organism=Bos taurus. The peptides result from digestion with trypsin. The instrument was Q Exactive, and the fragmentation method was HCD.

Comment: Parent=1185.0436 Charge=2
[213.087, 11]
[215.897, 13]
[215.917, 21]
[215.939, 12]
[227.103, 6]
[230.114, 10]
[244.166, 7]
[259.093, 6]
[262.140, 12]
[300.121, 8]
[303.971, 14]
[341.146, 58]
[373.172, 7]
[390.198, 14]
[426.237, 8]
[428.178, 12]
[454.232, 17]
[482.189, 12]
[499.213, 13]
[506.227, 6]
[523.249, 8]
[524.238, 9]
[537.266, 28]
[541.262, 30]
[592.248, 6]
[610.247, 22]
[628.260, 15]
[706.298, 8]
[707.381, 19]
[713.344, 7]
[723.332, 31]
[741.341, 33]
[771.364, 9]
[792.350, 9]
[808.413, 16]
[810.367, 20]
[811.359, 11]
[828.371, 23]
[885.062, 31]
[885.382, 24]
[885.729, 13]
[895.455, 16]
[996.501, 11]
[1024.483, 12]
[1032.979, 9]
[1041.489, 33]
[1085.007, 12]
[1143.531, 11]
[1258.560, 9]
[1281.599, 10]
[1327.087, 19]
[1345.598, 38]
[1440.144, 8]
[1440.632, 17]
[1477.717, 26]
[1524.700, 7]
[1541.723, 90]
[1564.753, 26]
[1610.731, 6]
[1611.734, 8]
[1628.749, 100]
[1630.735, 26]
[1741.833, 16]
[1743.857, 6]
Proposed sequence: EASPDQISPVSDM(+15.99)TSTGLFQDK [99%]
Mods: oxidation on M13
Chemical formula: C99H157N25O40S
Calculated monoisotopic mass: 2368.0740 Da
Precursor mass error: -0.6 ppm
Share of listed intensity explained: 75%
Protein: Microtubule associated protein 1B (MAP1B, A0A3Q1MTY6)
Neutral mass: 2368.073 Da
Ion assignments:
[213.087, 11] [internal PD]
[215.897, 13] [unknown]
[215.917, 21] [unknown]
[215.939, 12] [unknown]
[227.103, 6] [unknown]
[230.114, 10] [unknown]
[244.166, 7] [unknown]
[259.093, 6] [unknown]
[262.140, 12] [y(2)+]
[300.121, 8] [internal SPD]
[303.971, 14] [unknown]
[341.146, 58] [internal PDQ]
[373.172, 7] [y(3)-NH3+]
[390.198, 14] [y(3)+]
[426.237, 8] [internal QISP]
[428.178, 12] [internal SPDQ]
[454.232, 17] [internal PDQI]
[482.189, 12] [b(5)-H2O+]
[499.213, 13] [unknown]
[506.227, 6] [unknown]
[523.249, 8] [unknown]
[524.238, 9] [unknown]
[537.266, 28] [y(4)+]
[541.262, 30] [internal PDQIS]
[592.248, 6] [unknown]
[610.247, 22] [b(6)-H2O+]
[628.260, 15] [b(6)+]
[706.298, 8] [unknown]
[707.381, 19] [y(6)+]
[713.344, 7] [a(7)+]
[723.332, 31] [b(7)-H2O+]
[741.341, 33] [b(7)+]
[771.364, 9] [y(14)++]
[792.350, 9] [unknown]
[808.413, 16] [y(7)+]
[810.367, 20] [b(8)-H2O+]
[811.359, 11] [b(8)-NH3+]
[828.371, 23] [b(8)+]
[885.062, 31] [unknown]
[885.382, 24] [unknown]
[885.729, 13] [unknown]
[895.455, 16] [y(8)+]
[996.501, 11] [y(9)+]
[1024.483, 12] [b(10)+]
[1032.979, 9] [y(19)-NH3++]
[1041.489, 33] [y(19)++]
[1085.007, 12] [y(20)++]
[1143.531, 11] [y(10)+]
[1258.560, 9] [y(11)+]
[1281.599, 10] [y(12)-CH4SO+]
[1327.087, 19] [unknown]
[1345.598, 38] [y(12)+]
[1440.144, 8] [unknown]
[1440.632, 17] [unknown]
[1477.717, 26] [y(14)-CH4SO+]
[1524.700, 7] [y(14)-NH3+]
[1541.723, 90] [y(14)+]
[1564.753, 26] [y(15)-CH4SO+]
[1610.731, 6] [y(15)-H2O+]
[1611.734, 8] [y(15)-NH3+]
[1628.749, 100] [y(15)+]
[1630.735, 26] [unknown]
[1741.833, 16] [y(16)+]
[1743.857, 6] [unknown]